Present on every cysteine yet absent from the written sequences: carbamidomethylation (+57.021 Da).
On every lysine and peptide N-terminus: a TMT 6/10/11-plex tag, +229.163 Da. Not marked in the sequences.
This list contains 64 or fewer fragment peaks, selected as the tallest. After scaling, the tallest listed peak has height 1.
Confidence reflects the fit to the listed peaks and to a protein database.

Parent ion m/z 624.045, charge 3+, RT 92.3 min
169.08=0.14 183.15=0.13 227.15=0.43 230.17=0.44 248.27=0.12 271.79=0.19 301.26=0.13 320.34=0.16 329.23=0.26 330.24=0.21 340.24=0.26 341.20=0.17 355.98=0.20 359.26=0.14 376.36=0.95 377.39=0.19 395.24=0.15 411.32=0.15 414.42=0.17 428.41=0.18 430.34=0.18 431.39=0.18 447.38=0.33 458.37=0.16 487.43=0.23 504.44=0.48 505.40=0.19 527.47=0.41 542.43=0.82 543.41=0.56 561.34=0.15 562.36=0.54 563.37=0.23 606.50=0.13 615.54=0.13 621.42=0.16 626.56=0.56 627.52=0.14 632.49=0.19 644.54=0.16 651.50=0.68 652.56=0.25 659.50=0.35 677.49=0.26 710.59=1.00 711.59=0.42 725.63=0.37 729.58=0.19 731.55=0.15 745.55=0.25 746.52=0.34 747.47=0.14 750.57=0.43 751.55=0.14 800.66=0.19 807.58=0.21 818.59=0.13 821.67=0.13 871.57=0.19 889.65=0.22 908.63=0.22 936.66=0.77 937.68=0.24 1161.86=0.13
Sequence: LAQPAPELAVFQK
Estimated confidence: 99%
Other candidates: none
PTMs: only the fixed ones | Calculated monoisotopic mass: 1869.1130 Da | Share of listed intensity explained: 42% | Cleavages seen: 10 of 12 | Stretches of unproven order: L1-A2, P4-A5
Peaks accounted for: 376.36 [y1] | 504.44 [y2] | 651.50 [y3] | 750.57 [y4] | 821.67 [y5] | 411.32 [y5^2+] | 414.42 [b2] | 542.43 [b3] | 710.59 [b5] | 807.58 [b6] | 936.66 [b7] | 487.43 [y2-NH3] | 621.42 [b4-H2O] | 377.39 [y1 13C] | 505.40 [y2 13C] | 652.56 [y3 13C] | 711.59 [b5 13C] | 751.55 [y4 13C] | 937.68 [b7 13C]

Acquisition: The biological material was derived from Homo sapiens. Enzyme: trypsin. The peptide ions were fragmented by HCD; the mass spectrometer was Orbitrap Fusion. Expect fragment mass errors of up to 0.5 m/z.